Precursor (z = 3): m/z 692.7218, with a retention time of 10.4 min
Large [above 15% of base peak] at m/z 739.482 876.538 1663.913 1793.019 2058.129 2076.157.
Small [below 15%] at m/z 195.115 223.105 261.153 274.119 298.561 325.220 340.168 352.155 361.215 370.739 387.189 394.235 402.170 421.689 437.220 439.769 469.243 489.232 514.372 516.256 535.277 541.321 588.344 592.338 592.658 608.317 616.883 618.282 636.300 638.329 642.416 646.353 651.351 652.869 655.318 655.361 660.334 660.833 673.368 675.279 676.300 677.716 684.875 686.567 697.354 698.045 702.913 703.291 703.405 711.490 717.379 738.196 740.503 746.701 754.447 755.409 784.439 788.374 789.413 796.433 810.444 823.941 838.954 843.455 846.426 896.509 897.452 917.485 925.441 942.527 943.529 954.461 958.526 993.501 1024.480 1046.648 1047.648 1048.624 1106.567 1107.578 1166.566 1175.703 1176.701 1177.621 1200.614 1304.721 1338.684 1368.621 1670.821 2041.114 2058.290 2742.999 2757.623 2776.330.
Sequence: [Carbamidomethyl]-QVKPYVEEGLHPQIIIR 0.70
Measured neutral mass: 2075.144 Da
Marked peaks:
ion	m/z
y4+	514.37
y6+	739.48
y7+	876.54
y9+	1046.65
y10+	1175.70
y10++	588.34
y11+	1304.72
y11++	652.87
y14+	1663.91
y15++	896.51
b5+	673.37
b10+	1200.61
y14-NH3++	823.94
b5-H2O+	655.36
b6-NH3+	755.41
b9-H2O++	535.28
b11-H2O++	660.33
b11-NH3++	660.83
b16-H2O++	942.53
p+	2076.16
internal-PYVE	489.23
y10+ isotope	1176.70

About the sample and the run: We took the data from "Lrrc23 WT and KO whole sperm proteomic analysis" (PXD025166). The sample analysed here came from Mus musculus. Experimental condition: material: sperm; genotype: wild type; extract: urea lysate, trypsin digest. Enzyme used for proteolysis: trypsin. The mass spectrometer used for acquisition was timsTOF Pro.